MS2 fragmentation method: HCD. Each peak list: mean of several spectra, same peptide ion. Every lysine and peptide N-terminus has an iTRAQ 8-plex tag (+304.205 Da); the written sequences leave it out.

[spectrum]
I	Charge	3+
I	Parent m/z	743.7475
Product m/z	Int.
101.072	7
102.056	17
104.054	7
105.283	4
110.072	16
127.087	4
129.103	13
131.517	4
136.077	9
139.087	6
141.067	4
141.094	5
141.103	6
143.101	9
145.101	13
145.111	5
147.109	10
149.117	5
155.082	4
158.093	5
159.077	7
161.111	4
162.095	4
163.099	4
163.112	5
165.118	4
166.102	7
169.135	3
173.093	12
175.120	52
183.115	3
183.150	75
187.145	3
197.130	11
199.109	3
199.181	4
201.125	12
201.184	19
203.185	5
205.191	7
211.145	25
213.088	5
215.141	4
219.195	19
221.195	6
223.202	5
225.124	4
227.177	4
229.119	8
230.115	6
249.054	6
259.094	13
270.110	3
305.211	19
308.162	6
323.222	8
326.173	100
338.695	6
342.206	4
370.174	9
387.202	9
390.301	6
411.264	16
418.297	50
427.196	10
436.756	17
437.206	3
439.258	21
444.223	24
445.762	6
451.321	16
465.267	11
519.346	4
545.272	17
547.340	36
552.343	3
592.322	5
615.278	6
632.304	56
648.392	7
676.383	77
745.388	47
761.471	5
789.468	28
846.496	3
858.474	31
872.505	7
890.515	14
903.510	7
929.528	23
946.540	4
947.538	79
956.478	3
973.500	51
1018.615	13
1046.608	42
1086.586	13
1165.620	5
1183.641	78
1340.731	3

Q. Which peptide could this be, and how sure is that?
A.
1. IEELTGVPIDIISTGPDR 99%

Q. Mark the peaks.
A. 102.056 = immonium E | 127.087 = int. GP-CO | 141.067 = int. TG-H2O | 155.082 = int. GP | 158.093 = y1-NH3 | 159.077 = int. TG | 169.135 = int. VP-CO | 175.120 = y1 | 183.115 = int. IS-H2O | 183.150 = int. PI-CO | 187.145 = int. LT-CO | 197.130 = int. VP | 199.181 = int. II-CO | 201.125 = int. IS | 211.145 = int. PI | 213.088 = int. PD | 215.141 = int. LT | 227.177 = int. II | 229.119 = int. ID | 259.094 = int. EE | 270.110 = int. GPD | 305.211 = intact tag | 326.173 = int. PID | 342.206 = int. IDI | 370.174 = y3-NH3 | 387.202 = y3 | 390.301 = a1 | 418.297 = b1 | 427.196 = y4-NH3 | 439.258 = int. PIDI | 444.223 = y4 | 519.346 = a2 | 545.272 = y5 | 547.340 = b2 | 552.343 = int. PIDII | 592.322 = y11(2+) | 615.278 = y6-NH3 | 632.304 = y6 | 648.392 = a3 | 676.383 = b3 | 745.388 = y7 | 761.471 = a4 | 789.468 = b4 | 858.474 = y8 | 872.505 = b5-H2O | 890.515 = b5 | 929.528 = b6-H2O | 947.538 = b6 | 956.478 = y9-NH3 | 973.500 = y9 | 1018.615 = a7 | 1046.608 = b7 | 1086.586 = y10 | 1165.620 = y11-H2O | 1183.641 = y11

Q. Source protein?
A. Adenylosuccinate synthetase (purA, P0A7D4), residues 403 to 420.

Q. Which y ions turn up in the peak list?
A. y1, y3, y4, y5, y6, y7, y8, y9, y10 and y11.

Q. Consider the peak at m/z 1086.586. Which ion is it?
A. The peak at m/z 1086.586 is the ion y10, which here means the last 10 residues (IDIISTGPDR), charge 1+.

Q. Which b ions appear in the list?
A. b1, b2, b3, b4, b5, b6 and b7.